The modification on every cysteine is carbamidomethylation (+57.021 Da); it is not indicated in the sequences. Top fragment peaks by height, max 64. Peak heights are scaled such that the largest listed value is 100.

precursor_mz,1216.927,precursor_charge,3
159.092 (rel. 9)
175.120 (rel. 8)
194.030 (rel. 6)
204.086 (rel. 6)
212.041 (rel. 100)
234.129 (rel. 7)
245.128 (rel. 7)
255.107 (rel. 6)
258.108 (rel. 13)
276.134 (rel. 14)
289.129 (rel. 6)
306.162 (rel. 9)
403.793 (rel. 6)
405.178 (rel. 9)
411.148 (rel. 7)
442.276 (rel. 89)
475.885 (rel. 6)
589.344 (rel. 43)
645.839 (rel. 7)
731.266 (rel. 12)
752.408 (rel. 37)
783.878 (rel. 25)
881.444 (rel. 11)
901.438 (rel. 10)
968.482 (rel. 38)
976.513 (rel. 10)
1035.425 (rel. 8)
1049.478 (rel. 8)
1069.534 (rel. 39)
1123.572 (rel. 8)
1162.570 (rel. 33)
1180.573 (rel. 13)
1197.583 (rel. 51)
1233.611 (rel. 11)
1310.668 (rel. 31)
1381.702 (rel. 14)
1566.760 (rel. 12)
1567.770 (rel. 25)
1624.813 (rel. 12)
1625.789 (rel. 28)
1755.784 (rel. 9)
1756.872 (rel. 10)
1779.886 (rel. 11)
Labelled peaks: 159.092 is imm(W) | 175.120 is y(1) | 245.128 is internal PF | 258.108 is internal QE | 276.134 is internal FQ | 306.162 is a(2) | 405.178 is internal FQE | 442.276 is y(4) | 589.344 is y(5) | 752.408 is y(6) | 783.878 is b(13)(2+) | 881.444 is y(7) | 968.482 is y(8) | 1049.478 is b(9) | 1069.534 is y(9) | 1162.570 is b(10) | 1180.573 is y(10)-NH3 | 1197.583 is y(10) | 1310.668 is y(11) | 1381.702 is y(12) | 1566.760 is b(13) | 1567.770 is y(14) | 1624.813 is y(15)
Best match: WFNGGSRPFIFQEVIDMGGEAIQTSEYFPLGR
Probability: 90%
Not ruled out: nothing close
Theoretical neutral mass: 3647.7507 Da | Intensity explained: 67% | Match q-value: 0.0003 | Protein match: Alpha-amylase (LOC100136478, A0ABM3EGJ1) | Species: Salmo salar | Neutral mass: 3647.759 Da | Order not fixed by the main ion series: W1-F9, F11-E13, V14-M17, G19-E20, P29-G31

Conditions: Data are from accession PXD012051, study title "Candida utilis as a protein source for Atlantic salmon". The sample material stems from Salmo salar. Proteolysis: trypsin. The mass spectrometer used for acquisition was Q Exactive.